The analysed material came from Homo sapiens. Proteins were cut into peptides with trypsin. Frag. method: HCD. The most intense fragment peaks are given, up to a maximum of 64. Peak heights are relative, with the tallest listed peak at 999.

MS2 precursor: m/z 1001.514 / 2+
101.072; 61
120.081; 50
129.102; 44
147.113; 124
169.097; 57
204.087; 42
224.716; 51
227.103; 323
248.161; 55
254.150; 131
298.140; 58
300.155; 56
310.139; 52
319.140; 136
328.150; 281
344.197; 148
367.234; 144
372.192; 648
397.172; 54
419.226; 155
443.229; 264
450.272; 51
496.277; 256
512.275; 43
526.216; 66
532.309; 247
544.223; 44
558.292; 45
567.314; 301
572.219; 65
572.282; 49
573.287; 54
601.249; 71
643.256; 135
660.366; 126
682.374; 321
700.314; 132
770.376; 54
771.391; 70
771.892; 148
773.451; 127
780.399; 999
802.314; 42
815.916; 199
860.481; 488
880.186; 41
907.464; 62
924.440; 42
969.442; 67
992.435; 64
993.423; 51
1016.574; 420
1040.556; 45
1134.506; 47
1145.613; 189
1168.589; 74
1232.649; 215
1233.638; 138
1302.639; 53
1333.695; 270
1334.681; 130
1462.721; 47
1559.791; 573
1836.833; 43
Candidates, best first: {"[Gln->pyro-Glu]-QFIAPETSEGVSLQLGNTK": 0.99}
PTMs: cyclisation to pyroglutamate on the N-terminus
Share of listed intensity explained: 68%
Cleavages seen: 13 of 18
Organism: Homo sapiens
Precursor neutral mass: 2001.013 Da
Fragment ions:
mz,ion
147.113,y(1)
248.161,y(2)
419.226,y(4)
532.309,y(5)
660.366,y(6)
773.451,y(7)
860.481,y(8)
1016.574,y(10)
1145.613,y(11)
1232.649,y(12)
1333.695,y(13)
1559.791,y(15)
780.399,y(15) 2+
815.916,y(16) 2+
372.192,b(3)
443.229,b(4)
770.376,b(7)
129.102,y(1)-H2O
771.391,y(15)-H2O 2+
771.892,y(15)-NH3 2+
344.197,a(3)
169.097,AP internal
227.103,PE internal
298.140,APE internal
310.139,PET-H2O internal
328.150,PET internal
544.223,PETSE internal
601.249,PETSEG internal
101.072,imm. Q
120.081,imm. F